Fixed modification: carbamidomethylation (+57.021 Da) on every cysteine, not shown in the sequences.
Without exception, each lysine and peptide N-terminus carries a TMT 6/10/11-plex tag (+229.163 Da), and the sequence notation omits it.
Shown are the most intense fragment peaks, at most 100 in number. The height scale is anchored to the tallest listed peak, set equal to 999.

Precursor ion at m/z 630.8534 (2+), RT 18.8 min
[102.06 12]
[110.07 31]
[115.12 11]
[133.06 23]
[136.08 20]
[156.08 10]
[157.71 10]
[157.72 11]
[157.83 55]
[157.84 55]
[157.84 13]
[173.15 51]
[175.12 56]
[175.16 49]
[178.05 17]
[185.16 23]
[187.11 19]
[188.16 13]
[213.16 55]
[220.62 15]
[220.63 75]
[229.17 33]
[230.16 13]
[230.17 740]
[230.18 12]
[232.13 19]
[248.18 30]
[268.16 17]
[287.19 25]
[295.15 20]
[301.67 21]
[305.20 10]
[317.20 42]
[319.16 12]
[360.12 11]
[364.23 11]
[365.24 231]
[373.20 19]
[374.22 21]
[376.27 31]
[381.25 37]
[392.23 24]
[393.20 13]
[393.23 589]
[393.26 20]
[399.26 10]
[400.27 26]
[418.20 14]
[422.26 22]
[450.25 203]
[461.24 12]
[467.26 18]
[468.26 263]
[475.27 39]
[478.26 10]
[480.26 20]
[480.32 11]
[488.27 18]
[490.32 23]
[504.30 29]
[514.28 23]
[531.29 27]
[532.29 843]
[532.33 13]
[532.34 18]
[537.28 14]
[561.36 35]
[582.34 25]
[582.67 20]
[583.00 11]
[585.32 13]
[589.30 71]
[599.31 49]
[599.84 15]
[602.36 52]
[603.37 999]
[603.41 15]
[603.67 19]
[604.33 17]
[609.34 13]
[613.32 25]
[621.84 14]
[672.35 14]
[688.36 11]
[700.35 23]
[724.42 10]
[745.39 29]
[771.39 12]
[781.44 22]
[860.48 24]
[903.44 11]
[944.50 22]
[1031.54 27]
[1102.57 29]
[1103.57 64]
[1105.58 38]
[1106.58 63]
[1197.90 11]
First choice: SYGYAGGK
Estimated probability: 80%
Alternative assignments: something else (prob. 20%)
Measured neutral mass: 1259.692 Da
Peaks accounted for: {"136.08": "Y immonium", "230.17": "whole tag", "317.20": "b1", "376.27": "y1", "480.26": "b2", "490.32": "y3", "537.28": "b3", "561.36": "y4", "621.84": "precursor-H2O++", "672.35": "a4", "700.35": "b4", "724.42": "y5", "771.39": "b5", "781.44": "y6", "944.50": "y7"}

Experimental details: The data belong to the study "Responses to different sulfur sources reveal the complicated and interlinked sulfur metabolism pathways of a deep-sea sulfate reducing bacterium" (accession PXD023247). Species sampled: Oceanidesulfovibrio marinus. Sample details: run type: fraction series; strain: CS1; material: cells. Cleaved with trypsin. Peptides were fragmented with HCD and the spectra were recorded on Q Exactive Plus.